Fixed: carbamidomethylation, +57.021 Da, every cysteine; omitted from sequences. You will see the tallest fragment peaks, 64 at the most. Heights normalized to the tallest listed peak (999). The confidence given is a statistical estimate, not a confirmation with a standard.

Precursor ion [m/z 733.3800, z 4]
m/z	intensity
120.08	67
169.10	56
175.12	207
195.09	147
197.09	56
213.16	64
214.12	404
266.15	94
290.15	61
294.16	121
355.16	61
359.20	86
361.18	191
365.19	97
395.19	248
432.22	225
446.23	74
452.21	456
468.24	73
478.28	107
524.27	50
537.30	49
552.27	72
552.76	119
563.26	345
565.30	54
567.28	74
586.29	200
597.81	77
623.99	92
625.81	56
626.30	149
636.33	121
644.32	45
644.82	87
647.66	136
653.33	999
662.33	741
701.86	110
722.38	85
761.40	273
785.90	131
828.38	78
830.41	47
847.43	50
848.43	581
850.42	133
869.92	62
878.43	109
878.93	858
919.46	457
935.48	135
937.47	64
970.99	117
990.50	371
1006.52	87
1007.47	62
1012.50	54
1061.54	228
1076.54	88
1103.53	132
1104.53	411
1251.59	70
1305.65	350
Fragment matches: y1 at 175.12 | y2 at 290.15 | y3 at 361.18 | y4 at 432.22 | y5 at 563.26 | y6 at 662.33 | y7 at 761.40 | y8 at 848.43 | y9 at 919.46 | y10 at 990.50 | y11 at 1061.54 | b2 at 195.09 | b3 at 294.16 | b4 at 365.19 | b5 at 478.28 | b13 at 1305.65 | b13(2+) at 653.33 | b14(2+) at 701.86 | b14(3+) at 468.24 | b16(2+) at 785.90 | b16(3+) at 524.27 | b17(2+) at 850.42 | b17(3+) at 567.28 | b18(2+) at 878.93 | b18(3+) at 586.29 | b19(2+) at 935.48 | b19(3+) at 623.99 | b20(2+) at 970.99 | b20(3+) at 647.66 | b21(2+) at 1006.52 | y6-H2O at 644.32 | y8-H2O at 830.41 | b13-NH3(2+) at 644.82 | b18-H2O(2+) at 869.92 | b23-H2O(2+) at 1076.54 | internal PA at 169.10 | internal AAA at 214.12 | internal PPA at 266.15 | internal PAEG at 355.16 | internal PPAE at 395.19 | internal PPAEG at 452.21 | internal PPAEGL at 565.30
Peptide: GHVAIKAGQEEGQPPAEGLAAASVVMAADR 90%
Modified residues: none | Error: +6.6 ppm | Protein match: Testis-specific Y-encoded-like protein 1 (TSPYL1, Q9H0U9) | Location: 90-119 | Measured neutral mass: 2929.491 Da | Residues the ladder does not order: G1-H2, K6-Q13, P15-A16

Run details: Material from Homo sapiens was analysed. Protease for the digest: trypsin. Fragmentation method: HCD.